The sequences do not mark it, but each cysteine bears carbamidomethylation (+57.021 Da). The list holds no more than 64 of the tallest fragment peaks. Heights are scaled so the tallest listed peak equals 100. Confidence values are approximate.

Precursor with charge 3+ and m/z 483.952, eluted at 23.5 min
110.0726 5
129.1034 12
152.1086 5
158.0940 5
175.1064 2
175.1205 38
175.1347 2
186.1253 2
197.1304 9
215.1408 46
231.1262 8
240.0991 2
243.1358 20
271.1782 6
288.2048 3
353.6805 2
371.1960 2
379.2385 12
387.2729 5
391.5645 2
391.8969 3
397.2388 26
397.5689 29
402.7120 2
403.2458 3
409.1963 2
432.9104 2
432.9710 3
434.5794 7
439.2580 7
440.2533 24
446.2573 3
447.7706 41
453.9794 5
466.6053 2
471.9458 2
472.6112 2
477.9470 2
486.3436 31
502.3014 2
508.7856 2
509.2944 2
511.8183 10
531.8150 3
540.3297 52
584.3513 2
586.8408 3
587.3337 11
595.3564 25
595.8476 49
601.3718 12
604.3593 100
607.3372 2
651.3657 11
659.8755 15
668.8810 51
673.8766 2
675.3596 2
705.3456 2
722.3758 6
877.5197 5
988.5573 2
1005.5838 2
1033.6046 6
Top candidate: LEQGKHRDVVIR (prob. 99%)
Elemental formula: C62H108N22O18
Intensity explained: 72%
Protein match: 3-hydroxyanthranilate 3,4-dioxygenase (HAAO, P46952)
Protein positions: 67-78
Species: Homo sapiens
Peak annotations: {"y_10++": 604.3593, "y_9++": 540.3297, "y_11++": 668.8810, "y_10-NH3++": 595.8476, "a_2": 215.1408, "y_7++": 447.7706, "y_1": 175.1205, "y_4": 486.3436, "y_10-H2O++": 595.3564, "b_2": 243.1358, "y_11-H2O++": 659.8755, "y_6++": 379.2385, "y_5": 601.3718, "y_8++": 511.8183, "y_7-NH3++": 439.2580, "y_2-NH3": 271.1782, "y_3": 387.2729, "immonium H": 110.0726, "y_1-NH3": 158.0940, "y_11+++": 446.2573, "y_9-NH3++": 531.8150, "y_2": 288.2048, "precursor-H2O+++": 477.9470, "int. HRD": 409.1963, "int. GK": 186.1253, "b_6-H2O": 675.3596, "b_3": 371.1960}

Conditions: Organism: Homo sapiens. Fragmentation used: HCD.